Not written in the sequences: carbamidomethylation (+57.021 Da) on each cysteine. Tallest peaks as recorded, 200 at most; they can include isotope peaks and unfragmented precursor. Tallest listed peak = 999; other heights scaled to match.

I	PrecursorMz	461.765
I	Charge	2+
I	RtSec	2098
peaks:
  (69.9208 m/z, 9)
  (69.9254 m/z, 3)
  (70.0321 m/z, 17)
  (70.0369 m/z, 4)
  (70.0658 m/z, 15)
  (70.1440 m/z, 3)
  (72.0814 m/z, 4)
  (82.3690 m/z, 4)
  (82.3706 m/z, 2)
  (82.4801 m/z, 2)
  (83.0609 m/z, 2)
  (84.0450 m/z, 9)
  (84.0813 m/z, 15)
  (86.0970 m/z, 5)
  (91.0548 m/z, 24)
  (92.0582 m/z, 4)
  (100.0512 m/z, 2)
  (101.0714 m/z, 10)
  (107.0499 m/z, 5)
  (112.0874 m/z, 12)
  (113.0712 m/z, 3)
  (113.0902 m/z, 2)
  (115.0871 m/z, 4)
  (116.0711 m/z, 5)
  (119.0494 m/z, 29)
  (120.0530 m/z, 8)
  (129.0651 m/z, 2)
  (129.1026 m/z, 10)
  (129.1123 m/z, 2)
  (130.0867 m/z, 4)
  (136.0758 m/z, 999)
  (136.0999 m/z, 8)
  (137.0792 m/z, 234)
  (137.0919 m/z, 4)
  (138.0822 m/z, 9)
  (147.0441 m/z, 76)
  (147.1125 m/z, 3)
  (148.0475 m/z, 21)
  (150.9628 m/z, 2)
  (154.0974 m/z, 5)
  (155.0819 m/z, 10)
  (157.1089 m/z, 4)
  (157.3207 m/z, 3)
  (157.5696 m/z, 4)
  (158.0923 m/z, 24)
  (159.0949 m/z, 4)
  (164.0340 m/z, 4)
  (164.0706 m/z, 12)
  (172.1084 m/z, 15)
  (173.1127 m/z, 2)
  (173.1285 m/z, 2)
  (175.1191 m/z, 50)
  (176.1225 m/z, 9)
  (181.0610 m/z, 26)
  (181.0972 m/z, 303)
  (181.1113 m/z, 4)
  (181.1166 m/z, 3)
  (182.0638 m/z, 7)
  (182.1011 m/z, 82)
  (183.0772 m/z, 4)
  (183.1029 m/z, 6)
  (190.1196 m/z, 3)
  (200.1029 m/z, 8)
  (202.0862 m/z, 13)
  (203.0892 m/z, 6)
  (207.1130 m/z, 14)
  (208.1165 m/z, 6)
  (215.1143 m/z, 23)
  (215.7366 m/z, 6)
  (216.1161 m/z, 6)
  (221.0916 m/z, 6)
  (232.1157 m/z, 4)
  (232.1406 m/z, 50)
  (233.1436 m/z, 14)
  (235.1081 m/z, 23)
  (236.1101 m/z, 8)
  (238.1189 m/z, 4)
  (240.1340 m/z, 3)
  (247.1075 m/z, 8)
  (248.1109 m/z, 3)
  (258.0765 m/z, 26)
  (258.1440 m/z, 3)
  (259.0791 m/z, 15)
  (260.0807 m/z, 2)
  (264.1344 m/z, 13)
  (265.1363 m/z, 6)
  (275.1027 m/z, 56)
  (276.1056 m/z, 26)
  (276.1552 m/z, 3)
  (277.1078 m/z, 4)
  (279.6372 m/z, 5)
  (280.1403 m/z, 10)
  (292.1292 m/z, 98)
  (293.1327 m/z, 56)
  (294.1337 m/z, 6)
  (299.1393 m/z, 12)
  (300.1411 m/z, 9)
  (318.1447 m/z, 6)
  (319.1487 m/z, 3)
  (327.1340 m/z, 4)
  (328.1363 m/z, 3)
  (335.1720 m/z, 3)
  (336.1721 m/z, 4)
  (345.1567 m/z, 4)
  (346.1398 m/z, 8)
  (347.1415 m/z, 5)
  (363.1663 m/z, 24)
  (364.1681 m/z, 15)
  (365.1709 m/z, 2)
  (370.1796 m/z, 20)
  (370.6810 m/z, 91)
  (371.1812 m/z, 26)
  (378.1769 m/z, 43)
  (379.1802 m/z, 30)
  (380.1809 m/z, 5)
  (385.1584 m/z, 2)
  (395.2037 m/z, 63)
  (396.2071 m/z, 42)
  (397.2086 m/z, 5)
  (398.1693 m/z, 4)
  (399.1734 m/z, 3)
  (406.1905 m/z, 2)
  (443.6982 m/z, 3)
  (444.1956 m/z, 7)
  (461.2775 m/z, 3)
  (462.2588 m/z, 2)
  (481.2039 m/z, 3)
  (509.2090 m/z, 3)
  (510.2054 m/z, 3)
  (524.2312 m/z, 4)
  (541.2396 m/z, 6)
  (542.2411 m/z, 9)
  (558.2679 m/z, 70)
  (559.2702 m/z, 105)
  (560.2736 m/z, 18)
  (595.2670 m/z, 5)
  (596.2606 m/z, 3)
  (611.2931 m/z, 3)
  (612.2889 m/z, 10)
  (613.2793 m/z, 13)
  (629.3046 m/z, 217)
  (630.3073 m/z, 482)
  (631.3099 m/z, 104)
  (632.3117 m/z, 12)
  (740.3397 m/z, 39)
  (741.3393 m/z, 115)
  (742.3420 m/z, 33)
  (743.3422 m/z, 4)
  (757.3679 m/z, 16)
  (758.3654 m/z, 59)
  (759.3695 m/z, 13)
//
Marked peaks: imm E-H2O 84.0450 | imm K-NH3 84.0813 | imm L/I 86.0970 | y1-H2O 129.1026 | y1-NH3 130.0867 | imm Y 136.0758 | imm Y 13C 137.0792 | imm Y 13C2 138.0822 | y1 147.1125 | b2-H2O 240.1340 | b2 258.1440 | y2 276.1552
Putative peptide: KEYLIEK - very low, 35%
Precursor neutral mass: 921.515 Da
Probably co-isolated: YQAYYGR/2 at m/z 460.72, with y1 175.1191 | y2 232.1406 | b2 292.1292 | b3 363.1663 | y3 395.2037 | y4 558.2679 | y5 629.3046 | y6 757.3679

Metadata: Material from Segatella baroniae B14 was analysed. Experimental condition: strain: B14; material: cells; medium: M2-B. Proteolytic enzyme: trypsin. Acquisition: HCD on Q Exactive HF.